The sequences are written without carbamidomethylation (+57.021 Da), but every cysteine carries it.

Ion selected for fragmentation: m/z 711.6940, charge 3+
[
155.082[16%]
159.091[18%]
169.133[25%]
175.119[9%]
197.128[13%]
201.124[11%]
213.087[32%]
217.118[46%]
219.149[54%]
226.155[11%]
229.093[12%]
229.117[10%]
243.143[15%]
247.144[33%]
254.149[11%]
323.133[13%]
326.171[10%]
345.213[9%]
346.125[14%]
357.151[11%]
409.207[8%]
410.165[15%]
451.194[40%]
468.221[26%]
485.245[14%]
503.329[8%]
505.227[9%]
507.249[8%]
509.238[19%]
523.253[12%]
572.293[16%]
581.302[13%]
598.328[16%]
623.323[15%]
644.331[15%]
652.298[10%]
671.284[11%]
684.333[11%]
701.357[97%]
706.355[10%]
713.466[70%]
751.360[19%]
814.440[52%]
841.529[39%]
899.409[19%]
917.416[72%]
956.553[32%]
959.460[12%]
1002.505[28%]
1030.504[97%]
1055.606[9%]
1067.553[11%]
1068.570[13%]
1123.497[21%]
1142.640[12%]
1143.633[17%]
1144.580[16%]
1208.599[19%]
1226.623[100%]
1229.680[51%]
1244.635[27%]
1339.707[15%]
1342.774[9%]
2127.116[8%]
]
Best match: VFFDIEWEGPVLGANNKPT, near certain
Precursor mass error: +1.1 ppm | Share of listed intensity explained: 29% | Cleavages seen: 9 of 18 | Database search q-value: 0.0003 | Taxon: Sordaria macrospora | Precursor neutral mass: 2132.060 Da | Cleavage: one end was not made by the enzyme
Peak labels:
- 159.09: Imm-W
- 217.12: y2
- 219.15: a2
- 247.14: b2
- 254.15: internal GPV
- 345.21: y3
- 357.15: internal GANN
- 505.23: internal FDIE
- 509.24: b4
- 523.25: internal FFDI
- 644.33: y6
- 684.33: y7-NH3
- 701.36: y7
- 751.36: b6
- 814.44: y8
- 1123.50: b9

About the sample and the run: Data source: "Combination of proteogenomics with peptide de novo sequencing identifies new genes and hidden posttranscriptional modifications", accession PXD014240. Derived from Sordaria macrospora. Conditions of this sample: strain: R19027 (wild type); genotype: wild type; genome: PRJNA391581; material: mycelium; time: 7 days; medium: BMM liquid medium; method: trypsin digestion, pH 8. The protease used was trypsin.